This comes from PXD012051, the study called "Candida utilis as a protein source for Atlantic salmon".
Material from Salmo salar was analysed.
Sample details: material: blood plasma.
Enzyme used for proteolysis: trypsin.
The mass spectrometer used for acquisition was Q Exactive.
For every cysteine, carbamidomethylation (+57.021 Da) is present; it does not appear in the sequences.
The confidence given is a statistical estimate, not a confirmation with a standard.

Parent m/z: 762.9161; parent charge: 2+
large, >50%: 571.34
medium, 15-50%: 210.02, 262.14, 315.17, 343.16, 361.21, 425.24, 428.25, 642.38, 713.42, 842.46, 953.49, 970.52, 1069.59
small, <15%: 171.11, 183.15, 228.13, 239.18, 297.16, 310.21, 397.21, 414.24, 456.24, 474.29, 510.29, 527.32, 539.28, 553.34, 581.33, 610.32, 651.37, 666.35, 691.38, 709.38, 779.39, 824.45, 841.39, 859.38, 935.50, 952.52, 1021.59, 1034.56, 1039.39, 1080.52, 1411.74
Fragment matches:
171.11,b(2)
228.13,internal-VQ
262.14,y(2)
310.21,internal-PLV
315.17,a(4)
343.16,b(4)
361.21,y(3)
425.24,internal-PLVD
428.25,a(5)
456.24,b(5)
474.29,y(4)
553.34,y(5)-H2O
571.34,y(5)
642.38,y(6)
666.35,b(7)-NH3
713.42,y(7)
824.45,y(8)-H2O
842.46,y(8)
953.49,y(9)-NH3
970.52,y(9)
1069.59,y(10)
1411.74,y(14)
Likeliest peptide: IGS[+27.9949]GLVQEAAPLVDK [60%] / [+27.9949]-IGSGLVQEAAPLVDK [10%] / something else [30%]
These differ only in where the modification sits.
Observed mass: 1523.818 Da